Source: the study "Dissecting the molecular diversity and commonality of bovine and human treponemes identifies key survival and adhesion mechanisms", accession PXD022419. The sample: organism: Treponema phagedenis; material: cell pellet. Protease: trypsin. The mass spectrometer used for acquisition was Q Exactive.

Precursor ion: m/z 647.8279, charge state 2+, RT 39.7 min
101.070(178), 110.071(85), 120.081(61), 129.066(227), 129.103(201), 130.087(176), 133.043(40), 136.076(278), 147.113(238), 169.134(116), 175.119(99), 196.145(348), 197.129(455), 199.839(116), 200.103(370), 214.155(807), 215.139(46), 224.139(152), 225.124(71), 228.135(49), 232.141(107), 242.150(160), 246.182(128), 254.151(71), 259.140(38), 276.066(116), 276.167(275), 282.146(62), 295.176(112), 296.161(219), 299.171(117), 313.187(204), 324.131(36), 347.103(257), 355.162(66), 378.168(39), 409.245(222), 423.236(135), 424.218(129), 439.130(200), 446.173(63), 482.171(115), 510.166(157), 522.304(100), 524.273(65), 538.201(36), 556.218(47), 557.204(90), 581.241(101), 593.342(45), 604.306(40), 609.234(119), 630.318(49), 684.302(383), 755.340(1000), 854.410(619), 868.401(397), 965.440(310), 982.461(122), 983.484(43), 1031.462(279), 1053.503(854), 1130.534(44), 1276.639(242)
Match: QIAQVAC[+57.0215]DYVK
ID confidence: 0.99
Chemical formula: C56H91N15O18S
Monoisotopic mass: 1293.6387 Da
Precursor error: +1.9 ppm
Cleavages seen: 9 of 10
Residues the ladder does not order: Q1-I2
What each peak is: 101.070 (a1+) | 129.103 (y1-H2O+) | 130.087 (y1-NH3+) | 133.043 (C(cam) immonium) | 136.076 (Y immonium) | 147.113 (y1+) | 200.103 (internal AQ) | 214.155 (a2+) | 224.139 (b2-H2O+) | 225.124 (b2-NH3+) | 228.135 (internal QV) | 242.150 (b2+) | 246.182 (y2+) | 276.066 (internal C[+57.0215]D) | 295.176 (b3-H2O+) | 296.161 (b3-NH3+) | 299.171 (internal AQV) | 313.187 (b3+) | 347.103 (internal AC[+57.0215]D) | 378.168 (internal DYV) | 409.245 (y3+) | 423.236 (b4-H2O+) | 424.218 (b4-NH3+) | 439.130 (internal C[+57.0215]DY) | 446.173 (internal VAC[+57.0215]D) | 510.166 (internal AC[+57.0215]DY) | 522.304 (b5-H2O+) | 524.273 (y4+) | 593.342 (b6-H2O+) | 684.302 (y5+) | 755.340 (y6+) | 854.410 (y7+) | 868.401 (b8-H2O+) | 965.440 (y8-NH3+) | 982.461 (y8+) | 1031.462 (b9-H2O+) | 1053.503 (y9+) | 1130.534 (b10-H2O+)